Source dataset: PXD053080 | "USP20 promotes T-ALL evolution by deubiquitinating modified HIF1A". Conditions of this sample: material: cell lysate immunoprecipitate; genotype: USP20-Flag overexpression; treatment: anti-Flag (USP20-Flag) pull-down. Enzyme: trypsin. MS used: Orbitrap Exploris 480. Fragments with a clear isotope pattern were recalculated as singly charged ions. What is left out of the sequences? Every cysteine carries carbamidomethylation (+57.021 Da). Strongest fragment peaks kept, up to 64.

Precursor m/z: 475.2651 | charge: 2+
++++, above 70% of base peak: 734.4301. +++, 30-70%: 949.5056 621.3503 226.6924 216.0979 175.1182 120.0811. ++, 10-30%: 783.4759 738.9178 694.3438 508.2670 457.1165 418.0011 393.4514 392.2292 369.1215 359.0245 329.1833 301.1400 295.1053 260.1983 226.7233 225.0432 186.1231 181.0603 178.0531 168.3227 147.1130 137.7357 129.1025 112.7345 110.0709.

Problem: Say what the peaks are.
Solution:
- 734.4301: y5+
- 621.3503: y4+
- 216.0979: b2+
- 120.0811: imm F
- 175.1182: y1+
- 508.2670: y3+
- 329.1833: b3+

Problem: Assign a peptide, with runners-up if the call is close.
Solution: SQLLWFR [0.90]

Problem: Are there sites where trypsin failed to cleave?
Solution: None were missed.

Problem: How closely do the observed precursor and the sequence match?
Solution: Theoretical m/z = 475.2663, thus error = -2.6 ppm.